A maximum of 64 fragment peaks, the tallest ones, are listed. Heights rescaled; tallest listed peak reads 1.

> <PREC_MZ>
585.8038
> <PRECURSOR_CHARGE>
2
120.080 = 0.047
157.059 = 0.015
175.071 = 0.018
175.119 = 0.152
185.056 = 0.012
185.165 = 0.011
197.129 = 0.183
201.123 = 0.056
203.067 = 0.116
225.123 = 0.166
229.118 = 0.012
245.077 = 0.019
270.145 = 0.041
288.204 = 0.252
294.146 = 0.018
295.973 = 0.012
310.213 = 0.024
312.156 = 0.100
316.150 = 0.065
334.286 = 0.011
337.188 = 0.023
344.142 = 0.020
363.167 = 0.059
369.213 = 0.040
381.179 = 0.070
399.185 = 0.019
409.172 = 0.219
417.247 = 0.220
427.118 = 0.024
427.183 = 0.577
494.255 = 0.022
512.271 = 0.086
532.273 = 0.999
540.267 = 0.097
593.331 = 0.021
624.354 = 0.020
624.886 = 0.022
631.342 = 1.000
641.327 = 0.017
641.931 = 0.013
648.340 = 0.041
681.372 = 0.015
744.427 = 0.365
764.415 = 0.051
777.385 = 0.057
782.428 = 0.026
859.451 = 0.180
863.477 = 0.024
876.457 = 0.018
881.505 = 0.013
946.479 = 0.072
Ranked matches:
#1 [Gln->pyro-Glu]-QLSDLVDEIR [99%]
Formula: C50H83N13O19; Error: +0.2 ppm; Observed mass: 1169.593 Da; Order not fixed by the main ion series: Q1-L2
Peak assignments: 175.119 = y1, 288.204 = y2, 417.247 = y3, 532.273 = y4, 631.342 = y5, 744.427 = y6, 859.451 = y7, 946.479 = y8, 225.123 = b2, 312.156 = b3, 427.183 = b4, 540.267 = b5, 294.146 = b3-H2O, 409.172 = b4-H2O, 197.129 = a2, 399.185 = a4, 512.271 = a5, 175.071 = internal-SD-CO, 185.056 = internal-SD-H2O, 201.123 = internal-LS, 203.067 = internal-SD, 229.118 = internal-DL, 245.077 = internal-DE, 316.150 = internal-LSD

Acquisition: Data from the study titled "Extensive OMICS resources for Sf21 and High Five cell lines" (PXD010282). The study's record names Spodoptera frugiperda and Trichoplusia ni. Conditions of this sample: strain: High Five; material: cells; extract: tryptic peptides, high pH reversed-phase prefractionated; method: MaxQuant Andromeda peak list, HCD FTMS. The protease used was trypsin. Fragment peaks have been charge-reduced to 1+ wherever their charge could be determined.